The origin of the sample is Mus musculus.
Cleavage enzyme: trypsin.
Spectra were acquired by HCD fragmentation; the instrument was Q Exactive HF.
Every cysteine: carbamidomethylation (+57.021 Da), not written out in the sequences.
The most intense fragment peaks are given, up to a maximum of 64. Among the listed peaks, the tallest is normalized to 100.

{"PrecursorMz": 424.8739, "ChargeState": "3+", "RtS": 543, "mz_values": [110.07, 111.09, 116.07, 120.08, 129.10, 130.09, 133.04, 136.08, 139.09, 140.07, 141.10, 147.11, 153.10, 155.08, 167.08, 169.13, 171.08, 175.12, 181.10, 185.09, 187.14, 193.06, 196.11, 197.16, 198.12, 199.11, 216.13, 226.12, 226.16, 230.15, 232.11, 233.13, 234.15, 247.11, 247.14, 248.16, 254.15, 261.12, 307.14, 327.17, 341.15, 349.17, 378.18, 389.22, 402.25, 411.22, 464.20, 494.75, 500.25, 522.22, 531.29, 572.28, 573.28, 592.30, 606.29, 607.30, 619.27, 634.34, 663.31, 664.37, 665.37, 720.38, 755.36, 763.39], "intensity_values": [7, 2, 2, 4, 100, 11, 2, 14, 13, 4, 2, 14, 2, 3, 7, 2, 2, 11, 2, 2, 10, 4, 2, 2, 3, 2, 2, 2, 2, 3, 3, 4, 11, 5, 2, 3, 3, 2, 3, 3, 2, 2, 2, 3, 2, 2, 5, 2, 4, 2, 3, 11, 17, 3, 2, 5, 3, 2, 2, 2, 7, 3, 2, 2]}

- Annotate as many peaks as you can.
  129.10 y1-H2O | 130.09 y1-NH3 | 136.08 Imm-Y | 147.11 y1 | 216.13 y2-H2O | 234.15 y2 | 349.17 y3 | 378.18 y6++ | 389.22 YKP internal | 464.20 y4 | 500.25 b4-H2O | 522.22 YKDD internal | 592.30 y5 | 619.27 PYKDD internal | 663.31 b5-H2O | 755.36 y6

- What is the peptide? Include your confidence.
  EYKPYKDDSK (confidence 0.90)

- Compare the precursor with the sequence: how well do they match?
  The calculated m/z is 424.8751, so the error is -2.8 ppm.

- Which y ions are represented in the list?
  y1, y2, y3, y4, y5 and y6.

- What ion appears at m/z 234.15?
  Ion: y2. m/z: 234.15. Corresponds to the last 2 residues (SK), charge 1+.